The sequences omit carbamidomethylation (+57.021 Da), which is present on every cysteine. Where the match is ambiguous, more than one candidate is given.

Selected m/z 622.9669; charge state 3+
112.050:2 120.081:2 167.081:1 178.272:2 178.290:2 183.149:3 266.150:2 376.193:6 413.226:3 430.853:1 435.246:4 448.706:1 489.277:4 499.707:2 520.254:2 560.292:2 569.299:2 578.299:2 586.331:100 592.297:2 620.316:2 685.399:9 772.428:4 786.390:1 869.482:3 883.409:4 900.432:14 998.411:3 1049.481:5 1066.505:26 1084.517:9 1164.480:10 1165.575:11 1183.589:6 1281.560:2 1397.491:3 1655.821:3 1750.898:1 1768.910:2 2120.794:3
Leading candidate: LGPQHSPS[Phospho]NPSVPLGGSR
Estimated confidence: low
Also possible: LGPQHS[Phospho]PSNPSVPLGGSR, very low
Too few site-determining ions to place the modification firmly.
From protein: Ras-related protein Rab-2 (A0A913Y6C3)
Location: 187-204
Precursor neutral mass: 1865.879 Da
What each peak is (first sequence):
- 376.193: y4
- 489.277: y5
- 586.331: y6
- 685.399: y7
- 772.428: y8
- 869.482: y9
- 435.246: y9++
- 620.316: b6
- 998.411: b9
- 499.707: b9++
- 1281.560: b12
- 569.299: y6-NH3
- 1655.821: y17-H3PO4
- 786.390: b8-H3PO4
- 900.432: b9-H3PO4
- 1084.517: b11-H3PO4
- 1164.480: b11-H2O
- 1183.589: b12-H3PO4
- 592.297: b12-H3PO4++

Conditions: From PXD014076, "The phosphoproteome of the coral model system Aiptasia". Sampled organism(s): Exaiptasia diaphana. The sample: material: whole anemones; extract: TiO2 phosphopeptide enrichment after high pH fractionation. The proteins underwent trypsin digestion. Peaks come from MaxQuant's processed lists, in which most multiply charged fragments are given as 1+.